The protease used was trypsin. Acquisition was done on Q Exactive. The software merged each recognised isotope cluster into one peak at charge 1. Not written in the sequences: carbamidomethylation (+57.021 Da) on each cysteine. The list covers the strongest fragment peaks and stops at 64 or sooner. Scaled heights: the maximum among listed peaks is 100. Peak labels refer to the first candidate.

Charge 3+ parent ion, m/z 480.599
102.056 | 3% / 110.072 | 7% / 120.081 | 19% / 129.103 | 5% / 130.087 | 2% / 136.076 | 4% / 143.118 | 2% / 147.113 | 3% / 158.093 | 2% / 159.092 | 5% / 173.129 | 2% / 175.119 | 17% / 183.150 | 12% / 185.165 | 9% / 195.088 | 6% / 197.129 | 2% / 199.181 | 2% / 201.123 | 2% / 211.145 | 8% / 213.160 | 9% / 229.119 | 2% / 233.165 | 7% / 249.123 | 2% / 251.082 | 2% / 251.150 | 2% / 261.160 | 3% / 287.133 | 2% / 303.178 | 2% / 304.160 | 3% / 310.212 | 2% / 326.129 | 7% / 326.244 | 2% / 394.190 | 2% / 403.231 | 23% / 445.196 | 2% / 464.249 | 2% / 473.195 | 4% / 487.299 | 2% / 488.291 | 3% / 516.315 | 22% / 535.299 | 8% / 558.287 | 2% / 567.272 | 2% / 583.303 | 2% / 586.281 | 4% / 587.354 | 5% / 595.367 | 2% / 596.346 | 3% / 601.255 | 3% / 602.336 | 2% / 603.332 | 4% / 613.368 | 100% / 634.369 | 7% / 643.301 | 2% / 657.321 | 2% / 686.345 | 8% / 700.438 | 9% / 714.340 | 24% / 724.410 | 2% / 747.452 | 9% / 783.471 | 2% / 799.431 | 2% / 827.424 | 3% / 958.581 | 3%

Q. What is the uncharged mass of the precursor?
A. 1438.775 Da, found by subtracting 1.00728 from the m/z and multiplying the difference by 3.

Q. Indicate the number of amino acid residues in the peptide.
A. 13 residues in total.

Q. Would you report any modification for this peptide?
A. No, nothing to report.

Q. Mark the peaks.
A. 175.119: y1, 304.160: y2, 403.231: y3, 516.315: y4, 613.368: y5, 783.471: y7, 195.088: b2, 326.129: b3, 473.195: b4, 586.281: b5, 657.321: b6, 714.340: b7, 827.424: b8, 158.093: y1-NH3, 287.133: y2-NH3, 596.346: y5-NH3, 558.287: a5, 686.345: a7, 799.431: a8, 183.150: internal LP-CO, 185.165: internal LV-CO, 201.123: internal VE-CO, 211.145: internal LP, 213.160: internal LV, 229.119: internal VE, 233.165: internal FL-CO, 261.160: internal FL, 310.212: internal PLV, 102.056: imm(E), 110.072: imm(H), 120.081: imm(F)

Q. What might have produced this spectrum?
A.
1) GHMFLAGLPLVER (confident, 99%)